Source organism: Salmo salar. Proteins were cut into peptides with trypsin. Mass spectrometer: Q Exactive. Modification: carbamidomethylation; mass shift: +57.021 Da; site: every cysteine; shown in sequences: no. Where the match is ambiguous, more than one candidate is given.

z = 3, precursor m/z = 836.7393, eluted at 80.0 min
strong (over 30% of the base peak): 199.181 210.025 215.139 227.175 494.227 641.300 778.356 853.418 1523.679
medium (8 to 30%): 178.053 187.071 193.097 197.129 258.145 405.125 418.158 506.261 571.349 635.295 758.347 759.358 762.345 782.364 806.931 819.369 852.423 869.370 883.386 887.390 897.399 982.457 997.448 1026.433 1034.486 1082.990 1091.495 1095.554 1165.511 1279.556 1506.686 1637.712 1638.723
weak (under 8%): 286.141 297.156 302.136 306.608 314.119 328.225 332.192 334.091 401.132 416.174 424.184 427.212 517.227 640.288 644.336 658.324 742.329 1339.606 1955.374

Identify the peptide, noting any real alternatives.
  ILTNSDVKNPFNCNLHFSMEK: 0.99

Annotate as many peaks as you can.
{"internal LT-H2O": 197.129, "a2+": 199.181, "internal LT": 215.139, "b2+": 227.175, "y2-H2O+": 258.145, "internal SDV": 302.136, "b3+": 328.225, "internal TNSD": 418.158, "y4+": 494.227, "y10++": 640.288, "y5+": 641.300, "b6+": 644.336, "y12++": 762.345, "y6+": 778.356, "y13++": 819.369, "y9+": 1165.511, "y10+": 1279.556, "y12+": 1523.679, "y13+": 1637.712}

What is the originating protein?
Alpha-2-macroglobulin (LOC106580937, A0ABM3DLD8), residues 704 to 724.

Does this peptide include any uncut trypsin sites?
1 altogether: after K8.

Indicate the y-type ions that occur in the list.
y4, y5, y6, y9, y10, y12 and y13.